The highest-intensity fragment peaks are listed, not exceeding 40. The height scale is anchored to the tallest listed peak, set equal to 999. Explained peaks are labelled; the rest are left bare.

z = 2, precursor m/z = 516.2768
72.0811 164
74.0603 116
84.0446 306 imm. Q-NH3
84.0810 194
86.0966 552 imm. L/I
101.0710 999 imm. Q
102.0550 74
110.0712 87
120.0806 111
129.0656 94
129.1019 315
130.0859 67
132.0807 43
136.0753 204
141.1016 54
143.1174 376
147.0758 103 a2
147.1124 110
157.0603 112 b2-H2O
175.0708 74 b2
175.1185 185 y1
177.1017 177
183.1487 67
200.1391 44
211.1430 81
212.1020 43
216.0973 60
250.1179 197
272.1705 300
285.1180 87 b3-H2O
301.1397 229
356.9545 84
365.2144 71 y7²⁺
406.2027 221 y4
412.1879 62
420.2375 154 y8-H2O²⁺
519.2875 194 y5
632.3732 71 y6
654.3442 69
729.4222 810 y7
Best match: SSQPLLGSSR
Confidence in the match: confident
Alternative assignments: none
Modifications: none
Mass error: -1.6 ppm
Explained intensity: 54%
Backbone bonds with an ion: 6 of 9
Precursor neutral mass: 1030.539 Da
Specificity: one end was not made by the enzyme
Stretches of unproven order: G7-S9

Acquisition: Conditions of this sample: material: lung. Digestion was done with trypsin. Fragmentation by HCD.